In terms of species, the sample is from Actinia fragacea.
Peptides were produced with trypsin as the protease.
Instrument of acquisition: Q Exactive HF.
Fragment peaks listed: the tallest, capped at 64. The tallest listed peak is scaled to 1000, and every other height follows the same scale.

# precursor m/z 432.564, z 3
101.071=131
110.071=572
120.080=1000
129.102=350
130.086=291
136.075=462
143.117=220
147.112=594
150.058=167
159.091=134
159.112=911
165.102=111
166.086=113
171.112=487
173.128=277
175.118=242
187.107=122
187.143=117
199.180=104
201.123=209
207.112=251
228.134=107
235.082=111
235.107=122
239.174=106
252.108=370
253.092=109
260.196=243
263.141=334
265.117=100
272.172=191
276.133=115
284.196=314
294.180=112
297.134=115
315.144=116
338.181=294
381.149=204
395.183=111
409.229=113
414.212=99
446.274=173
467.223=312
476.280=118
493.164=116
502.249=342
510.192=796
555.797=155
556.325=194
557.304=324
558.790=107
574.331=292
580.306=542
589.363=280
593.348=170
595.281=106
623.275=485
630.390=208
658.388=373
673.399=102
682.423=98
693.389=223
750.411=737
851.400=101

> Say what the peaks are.
Q immonium = 101.071, H immonium = 110.071, y1-18 = 129.102, y1-17 = 130.086, y1 = 147.112, W immonium = 159.091, b2-17 = 235.082, b2 = 252.108, y2 = 260.196, b3 = 381.149, int VQW = 414.212, y3 = 446.274, b4-17 = 493.164, b4 = 510.192, y4-18 = 556.325, y4-17 = 557.304, y4 = 574.331, a5 = 595.281, b5 = 623.275, y5 = 673.399

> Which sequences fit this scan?
NHEELVQWIK
ID confidence: 0.99

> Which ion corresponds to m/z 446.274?
m/z: 446.274 | Ion: y3 | Description: the last 3 residues (WIK), charge 1+

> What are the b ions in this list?
b2, b3, b4 and b5.